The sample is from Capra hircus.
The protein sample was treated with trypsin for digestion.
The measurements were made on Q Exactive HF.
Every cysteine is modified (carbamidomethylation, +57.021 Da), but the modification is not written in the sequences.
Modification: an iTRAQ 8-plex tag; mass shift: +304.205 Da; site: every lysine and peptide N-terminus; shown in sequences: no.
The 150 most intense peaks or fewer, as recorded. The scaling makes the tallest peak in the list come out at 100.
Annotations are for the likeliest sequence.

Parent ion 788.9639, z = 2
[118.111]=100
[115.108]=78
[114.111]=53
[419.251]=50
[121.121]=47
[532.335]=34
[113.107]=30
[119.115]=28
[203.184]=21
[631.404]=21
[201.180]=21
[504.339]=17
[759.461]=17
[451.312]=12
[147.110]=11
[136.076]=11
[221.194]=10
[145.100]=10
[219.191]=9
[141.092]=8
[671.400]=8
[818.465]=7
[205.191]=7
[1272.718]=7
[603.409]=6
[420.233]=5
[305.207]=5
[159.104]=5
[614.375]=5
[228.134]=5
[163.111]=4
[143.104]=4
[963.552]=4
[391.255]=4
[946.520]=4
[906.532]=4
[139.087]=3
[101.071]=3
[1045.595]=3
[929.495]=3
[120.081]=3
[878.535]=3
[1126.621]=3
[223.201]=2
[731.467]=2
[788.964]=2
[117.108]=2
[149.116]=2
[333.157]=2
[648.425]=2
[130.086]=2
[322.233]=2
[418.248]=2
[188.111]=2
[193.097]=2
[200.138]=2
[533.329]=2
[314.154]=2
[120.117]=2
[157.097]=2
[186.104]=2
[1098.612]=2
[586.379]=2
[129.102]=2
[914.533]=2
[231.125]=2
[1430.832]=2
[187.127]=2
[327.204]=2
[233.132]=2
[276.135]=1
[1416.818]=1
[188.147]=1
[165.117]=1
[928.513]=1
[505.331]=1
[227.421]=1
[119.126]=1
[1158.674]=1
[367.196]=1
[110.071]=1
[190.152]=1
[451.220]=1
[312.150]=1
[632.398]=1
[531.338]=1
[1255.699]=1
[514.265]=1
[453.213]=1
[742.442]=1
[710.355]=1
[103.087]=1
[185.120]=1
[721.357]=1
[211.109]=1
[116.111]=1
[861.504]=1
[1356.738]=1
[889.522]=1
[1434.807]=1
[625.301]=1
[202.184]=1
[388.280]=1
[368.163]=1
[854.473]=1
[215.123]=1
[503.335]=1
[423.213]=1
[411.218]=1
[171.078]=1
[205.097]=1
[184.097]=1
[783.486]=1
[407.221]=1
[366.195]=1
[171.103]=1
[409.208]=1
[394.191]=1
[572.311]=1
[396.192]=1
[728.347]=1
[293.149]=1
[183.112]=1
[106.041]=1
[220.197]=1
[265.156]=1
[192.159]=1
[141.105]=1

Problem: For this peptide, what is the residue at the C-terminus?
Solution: The residue is lysine (K).

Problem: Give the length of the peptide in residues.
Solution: 8 residues long.

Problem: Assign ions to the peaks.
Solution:
| m/z | ion |
|---|---|
| 451.31 | y1 +K |
| 614.38 | y2 +Y |
| 671.40 | y3 +G |
| 818.47 | y4 +F |
| 946.52 | y5 +Q |
| 1045.60 | y6 +V |
| 1158.67 | y7 +L |
| 419.25 | b1 +N |
| 532.34 | b2 +L |
| 631.40 | b3 +V |
| 759.46 | b4 +Q |
| 906.53 | b5 +F |
| 963.55 | b6 +G |
| 1126.62 | b7 +Y |
| 929.50 | y5-NH3 |
| 742.44 | b4-NH3 |
| 391.26 | a1 |
| 504.34 | a2 |
| 603.41 | a3 |
| 731.47 | a4 |
| 878.54 | a5 |
| 1098.61 | a7 |
| 788.96 | parent++ |
| 200.14 | internal-VQ-CO |
| 205.10 | internal-FG |
| 228.13 | internal-VQ |
| 101.07 | Imm-Q |
| 136.08 | Imm-Y |
| 113.11 | reporter ion |
| 114.11 | reporter ion |
| 115.11 | reporter ion |
| 116.11 | reporter ion |
| 117.11 | reporter ion |
| 118.11 | reporter ion |
| 119.12 | reporter ion |
| 120.12 | reporter ion |
| 121.12 | reporter ion |

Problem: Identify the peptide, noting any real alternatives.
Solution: NLVQFGYK
Confidence: near certain

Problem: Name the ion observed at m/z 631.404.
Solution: m/z 631.404 = b3; the first 3 residues (NLV), charge 1+.

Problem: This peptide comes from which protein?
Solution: Collagen alpha-3(VI) chain (A0A8C2RV80), residues 2800 to 2807 (not unique: other genes encoding it, 4).

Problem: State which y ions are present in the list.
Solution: y1, y2, y3, y4, y5, y6 and y7.